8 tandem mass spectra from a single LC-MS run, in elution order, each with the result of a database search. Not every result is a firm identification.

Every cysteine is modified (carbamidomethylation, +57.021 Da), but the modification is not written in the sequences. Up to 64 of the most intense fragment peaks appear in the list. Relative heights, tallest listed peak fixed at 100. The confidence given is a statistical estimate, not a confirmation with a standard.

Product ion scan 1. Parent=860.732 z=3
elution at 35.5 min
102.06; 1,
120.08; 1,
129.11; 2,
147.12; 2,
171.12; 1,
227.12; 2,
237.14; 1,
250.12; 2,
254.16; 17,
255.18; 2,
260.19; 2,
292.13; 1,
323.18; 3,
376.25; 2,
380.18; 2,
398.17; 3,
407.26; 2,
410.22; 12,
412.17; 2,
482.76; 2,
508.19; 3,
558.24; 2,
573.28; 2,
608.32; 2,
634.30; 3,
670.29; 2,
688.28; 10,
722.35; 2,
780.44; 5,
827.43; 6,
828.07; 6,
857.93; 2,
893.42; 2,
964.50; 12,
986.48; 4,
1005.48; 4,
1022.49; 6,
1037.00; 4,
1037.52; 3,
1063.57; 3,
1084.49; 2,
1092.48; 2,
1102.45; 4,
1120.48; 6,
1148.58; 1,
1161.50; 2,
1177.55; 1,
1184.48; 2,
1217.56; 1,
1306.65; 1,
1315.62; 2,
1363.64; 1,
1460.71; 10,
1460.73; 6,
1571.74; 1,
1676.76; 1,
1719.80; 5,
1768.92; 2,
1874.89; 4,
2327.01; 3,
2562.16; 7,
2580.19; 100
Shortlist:
1) RPSS(+79.97)PTPTSEPGNEVHEYQFLK (favoured)
2) RPS(+79.97)SPTPTSEPGNEVHEYQFLK (outside chance)
The fragments leave the site open.
Neutral mass: 2579.174 Da
Matched peaks for the leading candidate:
147.12: y1
260.19: y2
407.26: y3
827.43: y6
964.50: y7
1063.57: y8
1306.65: y10
1460.71: y12
1676.76: y14
1874.89: y16
1037.00: y18 2+
2327.01: y20
254.16: b2
508.19: b4
1120.48: b10
1217.56: b21 2+
722.35: y12-NH3 2+
1571.74: y13-H2O
323.18: b3-H2O
410.22: b4-H3PO4
608.32: b6-H3PO4
688.28: b6-H2O
1022.49: b10-H3PO4
1102.45: b10-H2O
828.07: p-H3PO4 3+
2580.19: p
292.13: internal-YQ
634.30: internal-PGNEVH
120.08: imm. F

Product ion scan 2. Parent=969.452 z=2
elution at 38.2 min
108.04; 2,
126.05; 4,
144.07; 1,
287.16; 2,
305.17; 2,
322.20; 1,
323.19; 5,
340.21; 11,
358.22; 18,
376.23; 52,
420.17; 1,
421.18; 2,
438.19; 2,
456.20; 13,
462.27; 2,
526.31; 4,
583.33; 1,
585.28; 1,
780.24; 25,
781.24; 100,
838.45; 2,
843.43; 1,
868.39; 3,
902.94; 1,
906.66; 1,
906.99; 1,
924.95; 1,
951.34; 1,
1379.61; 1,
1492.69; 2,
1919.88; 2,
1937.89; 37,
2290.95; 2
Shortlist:
1) RQLQGPGTSS(+79.97)ATDLNELA (uncertain)
2) RQLQGPGTS(+79.97)SATDLNELA (outside chance)
3) RQLQGPGTSSAT(+79.97)DLNELA (outside chance)
The fragments leave the site open.
Neutral mass: 1936.889 Da
Matched peaks for the leading candidate:
526.31: b4
583.33: b5
838.45: b8
1379.61: b13
1492.69: b14
868.39: b16 2+
924.95: b17 2+

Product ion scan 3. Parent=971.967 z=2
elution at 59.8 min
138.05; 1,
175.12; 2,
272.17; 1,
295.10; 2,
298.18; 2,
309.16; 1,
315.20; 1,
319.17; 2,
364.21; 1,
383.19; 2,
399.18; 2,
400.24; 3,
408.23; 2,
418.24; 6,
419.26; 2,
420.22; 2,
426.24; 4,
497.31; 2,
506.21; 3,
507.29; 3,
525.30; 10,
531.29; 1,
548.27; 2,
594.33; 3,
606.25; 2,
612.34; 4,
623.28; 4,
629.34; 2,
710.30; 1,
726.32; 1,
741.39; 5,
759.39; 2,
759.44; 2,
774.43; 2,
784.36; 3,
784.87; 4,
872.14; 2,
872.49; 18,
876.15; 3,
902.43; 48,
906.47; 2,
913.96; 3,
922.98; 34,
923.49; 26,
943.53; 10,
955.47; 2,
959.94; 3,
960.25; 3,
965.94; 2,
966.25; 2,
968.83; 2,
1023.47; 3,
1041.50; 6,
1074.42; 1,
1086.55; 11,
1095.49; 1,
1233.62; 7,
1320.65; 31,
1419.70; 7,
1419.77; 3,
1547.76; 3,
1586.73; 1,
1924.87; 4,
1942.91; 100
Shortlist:
1) T(+79.97)LTQVSFIAPQEQTGSR (probable)
Monoisotopic mass: 1941.9197 Da | Backbone bonds with an ion: 11 of 16 | Neutral mass: 1941.919 Da
Matched peaks:
175.12: y1
319.17: y3
420.22: y4
548.27: y5
902.43: y8
1086.55: y10
1233.62: y11
1320.65: y12
1419.70: y13
1547.76: y14
295.10: b2
623.28: b5
710.30: b6
1041.50: b9
955.47: y9-H2O
298.18: b3-H3PO4
426.24: b4-H3PO4
506.21: b4-H2O
525.30: b5-H3PO4
606.25: b5-NH3
612.34: b6-H3PO4
759.39: b7-H3PO4
872.49: b8-H3PO4
943.53: b9-H3PO4
922.98: p-H3PO4 2+
1942.91: p

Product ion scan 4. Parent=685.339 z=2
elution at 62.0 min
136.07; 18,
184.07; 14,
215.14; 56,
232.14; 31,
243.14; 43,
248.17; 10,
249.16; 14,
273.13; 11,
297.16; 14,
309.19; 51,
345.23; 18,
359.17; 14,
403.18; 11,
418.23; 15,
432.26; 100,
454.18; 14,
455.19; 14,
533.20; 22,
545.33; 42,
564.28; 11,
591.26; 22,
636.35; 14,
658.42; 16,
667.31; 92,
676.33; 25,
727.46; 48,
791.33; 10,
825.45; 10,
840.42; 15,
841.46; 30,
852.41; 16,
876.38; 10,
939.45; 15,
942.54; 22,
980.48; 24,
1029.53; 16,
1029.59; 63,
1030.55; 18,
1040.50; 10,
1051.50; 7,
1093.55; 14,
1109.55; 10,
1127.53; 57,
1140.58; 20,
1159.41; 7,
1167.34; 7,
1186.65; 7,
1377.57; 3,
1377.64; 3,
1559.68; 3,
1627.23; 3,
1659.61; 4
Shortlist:
1) LESTNS(+79.97)LLSIGR (probable)
2) LEST(+79.97)NSLLSIGR (outside chance)
The fragments leave the site open.
Monoisotopic mass: 1368.6650 Da | Backbone bonds with an ion: 8 of 11 | Neutral mass: 1368.663 Da
Matched peaks for the leading candidate:
232.14: y2
345.23: y3
432.26: y4
545.33: y5
658.42: y6
939.45: y8
1040.50: y9
1127.53: y10
564.28: y10 2+
243.14: b2
942.54: y9-H3PO4
1029.59: y10-H3PO4
1109.55: y10-H2O
215.14: a2
636.35: p-H3PO4 2+
676.33: p-H2O 2+

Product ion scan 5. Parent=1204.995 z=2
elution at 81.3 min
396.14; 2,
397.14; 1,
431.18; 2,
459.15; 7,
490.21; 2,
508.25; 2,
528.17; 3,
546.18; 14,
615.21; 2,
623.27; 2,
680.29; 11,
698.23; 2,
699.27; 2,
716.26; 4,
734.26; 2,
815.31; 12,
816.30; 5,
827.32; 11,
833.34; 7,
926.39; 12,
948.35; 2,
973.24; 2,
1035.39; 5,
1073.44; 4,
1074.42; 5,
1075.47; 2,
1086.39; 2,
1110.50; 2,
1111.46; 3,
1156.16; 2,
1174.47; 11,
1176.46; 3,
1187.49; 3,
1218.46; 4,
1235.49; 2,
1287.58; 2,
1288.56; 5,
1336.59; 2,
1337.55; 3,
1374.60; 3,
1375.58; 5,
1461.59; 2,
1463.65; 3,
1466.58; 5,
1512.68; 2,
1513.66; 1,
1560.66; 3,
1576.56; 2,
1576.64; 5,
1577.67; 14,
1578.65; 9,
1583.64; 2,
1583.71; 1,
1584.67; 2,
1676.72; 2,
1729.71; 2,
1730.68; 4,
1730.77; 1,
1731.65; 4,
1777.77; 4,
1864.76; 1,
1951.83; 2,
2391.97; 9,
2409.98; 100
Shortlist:
1) (+42.01)-MAFCSSLSFTSISS(+79.97)KS(+79.97)NPQK (favoured)
2) (+42.01)-MAFCSSLSFTSIS(+79.97)SKS(+79.97)NPQK (outside chance)
The fragments leave the site open.
Neutral mass: 2407.975 Da
Matched peaks for the leading candidate:
948.35: y7
1035.39: y8
1235.49: y10
926.39: b8
1073.44: b9
1174.47: b10
1374.60: b12
1218.46: y10-NH3
1466.58: y12-NH3
1074.42: y18-NH3 2+

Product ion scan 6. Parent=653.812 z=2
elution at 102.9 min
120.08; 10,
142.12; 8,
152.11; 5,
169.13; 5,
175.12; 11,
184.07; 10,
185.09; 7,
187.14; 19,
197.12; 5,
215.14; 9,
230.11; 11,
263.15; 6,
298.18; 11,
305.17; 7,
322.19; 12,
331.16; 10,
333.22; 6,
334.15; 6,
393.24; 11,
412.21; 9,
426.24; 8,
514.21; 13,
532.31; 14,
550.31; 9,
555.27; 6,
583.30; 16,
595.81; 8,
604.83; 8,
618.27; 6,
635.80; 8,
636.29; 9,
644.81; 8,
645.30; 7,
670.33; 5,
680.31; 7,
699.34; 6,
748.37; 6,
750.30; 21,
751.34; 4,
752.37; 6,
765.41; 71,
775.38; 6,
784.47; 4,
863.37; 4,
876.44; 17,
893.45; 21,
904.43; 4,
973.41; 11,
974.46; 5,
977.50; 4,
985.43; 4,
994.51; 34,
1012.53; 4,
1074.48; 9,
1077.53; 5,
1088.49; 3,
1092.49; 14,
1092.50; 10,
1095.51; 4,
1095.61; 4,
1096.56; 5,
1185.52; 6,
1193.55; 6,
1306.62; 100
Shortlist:
1) LTTQIS(+79.97)NFFR (secure)
Monoisotopic mass: 1305.6119 Da | Backbone bonds with an ion: 7 of 9 | Neutral mass: 1305.609 Da
Matched peaks:
175.12: y1
322.19: y2
583.30: y4
750.30: y5
863.37: y6
1092.49: y8
1193.55: y9
215.14: b2
985.43: b8
305.17: y2-NH3
765.41: y6-H3PO4
893.45: y7-H3PO4
994.51: y8-H3PO4
1074.48: y8-H2O
298.18: b3-H2O
426.24: b4-H2O
187.14: a2
604.83: p-H3PO4 2+
644.81: p-H2O 2+
645.30: p-NH3 2+
1306.62: p
230.11: internal-TQ
120.08: imm. F

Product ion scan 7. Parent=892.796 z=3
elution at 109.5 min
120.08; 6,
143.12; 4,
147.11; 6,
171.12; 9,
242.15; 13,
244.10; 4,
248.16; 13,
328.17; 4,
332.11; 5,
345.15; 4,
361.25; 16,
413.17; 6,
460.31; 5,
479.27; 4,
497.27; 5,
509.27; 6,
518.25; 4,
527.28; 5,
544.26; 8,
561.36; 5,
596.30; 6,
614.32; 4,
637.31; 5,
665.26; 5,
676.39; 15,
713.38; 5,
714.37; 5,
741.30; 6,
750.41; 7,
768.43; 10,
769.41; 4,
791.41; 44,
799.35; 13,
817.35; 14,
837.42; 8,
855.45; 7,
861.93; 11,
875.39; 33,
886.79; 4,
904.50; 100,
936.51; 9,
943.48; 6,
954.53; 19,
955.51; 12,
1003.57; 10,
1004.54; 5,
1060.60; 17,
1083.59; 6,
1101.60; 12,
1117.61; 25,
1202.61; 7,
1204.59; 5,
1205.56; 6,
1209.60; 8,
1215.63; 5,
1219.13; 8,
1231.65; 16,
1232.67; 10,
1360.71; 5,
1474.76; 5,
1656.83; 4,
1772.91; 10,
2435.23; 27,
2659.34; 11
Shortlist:
1) GLAPGTGTLSVFTNENGGVIDDTVITK (secure)
Monoisotopic mass: 2675.3654 Da | Backbone bonds with an ion: 21 of 26 | Neutral mass: 2675.366 Da
Matched peaks:
147.11: y1
248.16: y2
361.25: y3
460.31: y4
561.36: y5
676.39: y6
791.41: y7
904.50: y8
1003.57: y9
1060.60: y10
1117.61: y11
1231.65: y12
1360.71: y13
1474.76: y14
861.93: y16 2+
2435.23: y24
171.12: b2
242.15: b3
497.27: b6
768.43: b9
855.45: b10
954.53: b11
1101.60: b12
1772.91: b19
1209.60: y24-NH3 2+
479.27: b6-H2O
750.41: b9-H2O
936.51: b11-H2O
1083.59: b12-H2O
143.12: a2
886.79: p-H2O 3+
332.11: internal-DDT
527.28: internal-PGTGTL
120.08: imm. F

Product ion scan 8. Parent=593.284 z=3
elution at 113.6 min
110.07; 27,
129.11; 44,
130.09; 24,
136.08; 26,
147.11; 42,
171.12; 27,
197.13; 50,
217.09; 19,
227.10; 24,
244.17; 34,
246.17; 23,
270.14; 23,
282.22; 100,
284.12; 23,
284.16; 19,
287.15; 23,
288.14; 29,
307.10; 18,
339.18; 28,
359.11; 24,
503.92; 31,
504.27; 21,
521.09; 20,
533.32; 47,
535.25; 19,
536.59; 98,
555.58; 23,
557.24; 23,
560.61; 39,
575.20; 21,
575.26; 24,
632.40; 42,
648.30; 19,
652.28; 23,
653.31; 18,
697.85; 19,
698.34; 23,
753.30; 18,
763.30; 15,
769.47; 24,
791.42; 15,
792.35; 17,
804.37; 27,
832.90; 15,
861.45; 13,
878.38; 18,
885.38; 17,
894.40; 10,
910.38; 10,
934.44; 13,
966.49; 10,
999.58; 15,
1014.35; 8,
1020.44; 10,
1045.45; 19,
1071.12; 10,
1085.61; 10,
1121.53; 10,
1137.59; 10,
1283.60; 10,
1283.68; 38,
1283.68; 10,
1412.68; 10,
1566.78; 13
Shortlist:
1) LGPEES(+79.97)SGATHVSTVVK (favoured)
2) LGPEESS(+79.97)GATHVSTVVK (outside chance)
The fragments leave the site open.
Neutral mass: 1776.830 Da
Matched peaks for the leading candidate:
147.11: y1
533.32: y5
632.40: y6
769.47: y7
1085.61: y11
804.37: y15 2+
536.59: y15 3+
171.12: b2
130.09: y1-NH3
1283.68: y13-H3PO4
1412.68: y14-H3PO4
1566.78: y16-H3PO4
110.07: imm. H

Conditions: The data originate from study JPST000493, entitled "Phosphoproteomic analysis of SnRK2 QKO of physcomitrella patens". The sample: organism: Physcomitrella patens. Peptides were produced with trypsin as the protease. Which instrument? TripleTOF 5600.